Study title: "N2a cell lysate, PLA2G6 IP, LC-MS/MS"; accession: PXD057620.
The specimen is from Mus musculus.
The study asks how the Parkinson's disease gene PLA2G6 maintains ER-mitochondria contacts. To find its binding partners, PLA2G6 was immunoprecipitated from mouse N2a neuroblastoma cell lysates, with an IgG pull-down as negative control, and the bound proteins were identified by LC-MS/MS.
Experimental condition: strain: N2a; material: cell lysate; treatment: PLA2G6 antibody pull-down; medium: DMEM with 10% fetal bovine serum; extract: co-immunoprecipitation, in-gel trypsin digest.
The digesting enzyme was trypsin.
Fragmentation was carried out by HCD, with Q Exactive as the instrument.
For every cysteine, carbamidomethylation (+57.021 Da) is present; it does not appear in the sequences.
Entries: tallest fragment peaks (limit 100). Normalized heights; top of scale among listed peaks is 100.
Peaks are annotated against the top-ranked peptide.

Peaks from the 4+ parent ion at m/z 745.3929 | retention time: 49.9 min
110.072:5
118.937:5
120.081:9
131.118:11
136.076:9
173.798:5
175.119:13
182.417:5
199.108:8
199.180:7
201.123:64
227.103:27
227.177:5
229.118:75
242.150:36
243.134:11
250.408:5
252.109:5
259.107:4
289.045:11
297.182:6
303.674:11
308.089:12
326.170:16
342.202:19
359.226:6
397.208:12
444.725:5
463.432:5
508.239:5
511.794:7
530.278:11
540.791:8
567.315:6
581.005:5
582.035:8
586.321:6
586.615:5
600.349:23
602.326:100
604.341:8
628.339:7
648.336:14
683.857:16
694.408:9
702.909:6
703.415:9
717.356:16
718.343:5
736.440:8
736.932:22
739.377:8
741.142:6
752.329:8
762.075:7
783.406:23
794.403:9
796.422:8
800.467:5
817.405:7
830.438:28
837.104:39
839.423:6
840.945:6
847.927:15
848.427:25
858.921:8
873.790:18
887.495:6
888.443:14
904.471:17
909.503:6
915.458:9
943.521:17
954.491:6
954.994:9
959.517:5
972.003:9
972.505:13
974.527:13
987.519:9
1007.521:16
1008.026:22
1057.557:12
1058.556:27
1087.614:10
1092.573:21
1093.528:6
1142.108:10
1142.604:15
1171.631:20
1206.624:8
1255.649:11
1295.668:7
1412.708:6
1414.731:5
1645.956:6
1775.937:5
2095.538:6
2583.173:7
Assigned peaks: 110.07 = Imm-H, 175.12 = y1+, 199.18 = internal LL-CO, 201.12 = a2+, 227.18 = internal LL, 229.12 = b2+, 242.15 = internal LQ, 243.13 = internal LE, 326.17 = internal IDP, 342.20 = b3+, 397.21 = internal IDPA, 540.79 = y10++, 567.32 = b5+, 602.33 = y6+, 648.34 = y13++, 683.86 = y14++, 717.36 = y7+, 718.34 = b6+, 739.38 = y15-NH3++, 741.14 = precursor-NH3++++, 783.41 = y16++, 817.41 = b7+, 830.44 = y8+, 837.10 = y25+++, 839.42 = y17-NH3++, 847.93 = y17++, 848.43 = y17++ iso1, 888.44 = b8+, 904.47 = y18++, 943.52 = y9+, 959.52 = a9+, 987.52 = b9+, 1058.56 = b10+, 1171.63 = b11+, 1206.62 = y24++, 1295.67 = y13+
ID: DLLQPEVAVALLEAQAGTGHIIDPATSAR, carrying a sodium ion in place of a proton (+21.982 Da) at an undetermined site [90%]
Source protein: Plectin (Plec, Q9QXS1); Measured neutral mass: 2977.542 Da